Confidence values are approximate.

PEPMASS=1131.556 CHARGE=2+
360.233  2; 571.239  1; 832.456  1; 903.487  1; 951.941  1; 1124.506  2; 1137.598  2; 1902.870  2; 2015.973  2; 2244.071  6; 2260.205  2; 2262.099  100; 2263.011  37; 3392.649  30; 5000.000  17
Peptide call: VFIFTC[+57.0215]NDQPHASNLTLER [good]
Monoisotopic mass: 2261.0899 Da
Explained intensity: 54%
Cleavages seen: 5 of 18
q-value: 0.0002
Observed mass: 2261.097 Da
Residues whose order the peaks leave open: V1-F2, F4-Q9, P10-H11, S13-R19
What each peak is:
b3 360.23
y7 832.46
y8 903.49
y16++ 951.94
y10 1137.60
y16 1902.87
y17 2015.97
precursor 2262.10

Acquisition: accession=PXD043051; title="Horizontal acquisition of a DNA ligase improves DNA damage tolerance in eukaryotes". Biological source: Adineta vaga. Sample details: material: whole animal soluble protein extract. Proteins were proteolysed with trypsin. Spectrometer: timsTOF Pro.